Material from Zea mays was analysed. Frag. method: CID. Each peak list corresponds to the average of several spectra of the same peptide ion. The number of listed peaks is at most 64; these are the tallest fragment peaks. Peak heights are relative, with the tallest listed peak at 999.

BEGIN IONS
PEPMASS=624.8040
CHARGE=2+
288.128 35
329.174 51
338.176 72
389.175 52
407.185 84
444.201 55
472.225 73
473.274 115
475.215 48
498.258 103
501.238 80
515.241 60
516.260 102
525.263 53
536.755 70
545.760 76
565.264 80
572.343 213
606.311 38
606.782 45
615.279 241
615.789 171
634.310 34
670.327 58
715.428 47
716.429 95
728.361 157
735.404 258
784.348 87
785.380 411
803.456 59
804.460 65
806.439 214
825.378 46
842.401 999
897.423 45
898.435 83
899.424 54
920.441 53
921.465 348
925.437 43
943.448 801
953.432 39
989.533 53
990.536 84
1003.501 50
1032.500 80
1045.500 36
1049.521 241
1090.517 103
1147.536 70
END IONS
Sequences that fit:
* TGFTGGLNYYR | high
Modified residues: none
Monoisotopic mass: 1247.5935 Da
Identified fragments:
* 338.18 = y2
* 501.24 = y3
* 615.28 = y4
* 728.36 = y5
* 785.38 = y6
* 842.40 = y7
* 943.45 = y8
* 472.23 = y8 2+
* 1090.52 = y9
* 545.76 = y9 2+
* 1147.54 = y10
* 407.19 = b4
* 634.31 = b7
* 825.38 = y7-NH3
* 925.44 = y8-H2O
* 536.76 = y9-H2O 2+
* 565.26 = y10-H2O 2+
* 288.13 = b3-H2O
* 389.18 = b4-H2O
* 606.31 = a7
* 615.79 = precursor-H2O 2+
* 329.17 = internal TGGL